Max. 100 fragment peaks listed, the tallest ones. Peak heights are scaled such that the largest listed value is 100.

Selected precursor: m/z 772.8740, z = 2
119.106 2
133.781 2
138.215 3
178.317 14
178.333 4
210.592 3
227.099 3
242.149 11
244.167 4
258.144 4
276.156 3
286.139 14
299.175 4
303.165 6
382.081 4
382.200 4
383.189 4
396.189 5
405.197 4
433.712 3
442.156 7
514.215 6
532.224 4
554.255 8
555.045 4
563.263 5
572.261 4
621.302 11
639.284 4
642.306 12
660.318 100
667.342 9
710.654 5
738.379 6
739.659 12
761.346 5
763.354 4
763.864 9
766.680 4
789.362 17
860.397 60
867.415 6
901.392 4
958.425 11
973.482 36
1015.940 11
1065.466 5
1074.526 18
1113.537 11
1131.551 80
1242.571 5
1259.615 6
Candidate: GDLQGTIAEPGTEEK - high, 99%
Precursor error: -2.0 ppm; Explained intensity: 76%; Cleavages seen: 10 of 14; Stretches of unproven order: G1-L3, G11-T12, E14-K15
Matched peaks:
242.149  internal LQ
258.144  a(3)
276.156  y(2)
286.139  b(3)
396.189  b(4)-H2O
405.197  y(3)
514.215  internal PGTEE
554.255  b(6)-H2O
563.263  y(5)
572.261  b(6)
621.302  y(12)-H2O²⁺
642.306  y(6)-H2O
660.318  y(6)
667.342  b(7)-H2O
738.379  b(8)-H2O
763.864  parent-H2O²⁺
789.362  y(7)
860.397  y(8)
867.415  b(9)-H2O
973.482  y(9)
1074.526  y(10)
1113.537  y(11)-H2O
1131.551  y(11)
1242.571  y(12)-NH3
1259.615  y(12)

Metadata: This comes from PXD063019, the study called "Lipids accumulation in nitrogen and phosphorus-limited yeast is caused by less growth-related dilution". The study's record names Yarrowia lipolytica and Rhodotorula toruloides. The sample: strain: IFO0880; material: cells; method: label-free data-dependent acquisition, Orbitrap Fusion Lumos. The peptides result from digestion with trypsin. Fragmentation type: HCD.